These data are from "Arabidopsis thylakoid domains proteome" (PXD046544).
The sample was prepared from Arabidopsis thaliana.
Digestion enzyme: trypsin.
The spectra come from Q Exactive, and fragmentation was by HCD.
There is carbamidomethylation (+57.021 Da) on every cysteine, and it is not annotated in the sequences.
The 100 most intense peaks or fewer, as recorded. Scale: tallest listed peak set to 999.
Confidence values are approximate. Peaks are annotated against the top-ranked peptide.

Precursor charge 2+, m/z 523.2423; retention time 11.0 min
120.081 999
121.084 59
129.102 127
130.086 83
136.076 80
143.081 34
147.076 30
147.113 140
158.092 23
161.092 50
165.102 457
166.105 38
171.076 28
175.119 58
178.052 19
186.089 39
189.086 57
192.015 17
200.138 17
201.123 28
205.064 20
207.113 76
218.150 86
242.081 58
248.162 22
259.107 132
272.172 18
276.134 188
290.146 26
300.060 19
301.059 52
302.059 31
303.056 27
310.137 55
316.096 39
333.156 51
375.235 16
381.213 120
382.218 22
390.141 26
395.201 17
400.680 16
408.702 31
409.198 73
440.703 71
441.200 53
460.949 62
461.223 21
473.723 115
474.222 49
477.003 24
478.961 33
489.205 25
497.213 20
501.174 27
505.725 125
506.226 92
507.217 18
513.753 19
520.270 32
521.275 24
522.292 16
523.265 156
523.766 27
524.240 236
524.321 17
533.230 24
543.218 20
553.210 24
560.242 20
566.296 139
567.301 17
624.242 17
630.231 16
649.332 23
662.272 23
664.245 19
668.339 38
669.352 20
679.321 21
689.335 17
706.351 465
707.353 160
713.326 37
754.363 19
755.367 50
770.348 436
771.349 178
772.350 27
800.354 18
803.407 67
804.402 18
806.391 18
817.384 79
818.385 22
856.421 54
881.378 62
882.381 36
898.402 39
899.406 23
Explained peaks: 120.081 -> immonium F, 121.084 -> immonium F iso1, 129.102 -> y1-H2O, 130.086 -> y1-NH3, 136.076 -> immonium Y, 147.113 -> y1, 200.138 -> y2-H2O, 201.123 -> y2-NH3, 205.064 -> internal GM[+15.9949], 218.150 -> y2, 259.107 -> b2-NH3, 276.134 -> b2, 333.156 -> b3, 381.213 -> y3, 382.218 -> y3 iso1, 390.141 -> internal QGM[+15.9949]G, 566.296 -> y5, 567.301 -> y5 iso1, 649.332 -> y6-CH4SO, 706.351 -> y7-CH4SO, 707.353 -> y7-CH4SO iso1, 713.326 -> y6, 770.348 -> y7, 771.349 -> y7 iso1, 772.350 -> y7 iso2, 881.378 -> y8-NH3, 882.381 -> y8-NH3 iso1, 898.402 -> y8, 899.406 -> y8 iso1
Best hit: FQGM[+15.9949]GQYAK
Confidence in the match: 0.99
Mods: oxidation on M4
Elemental formula: C46H68N12O14S
Monoisotopic mass: 1044.4699 Da
Mass error: +0.2 ppm
Intensity explained: 54%
Backbone bonds with an ion: 7 of 8
Protein match: AT5g37360/MNJ8_150 (MNJ8.18, Q93Z11)
Position in protein: 173-181
Precursor neutral mass: 1044.470 Da
Residues whose order the peaks leave open: G5-Q6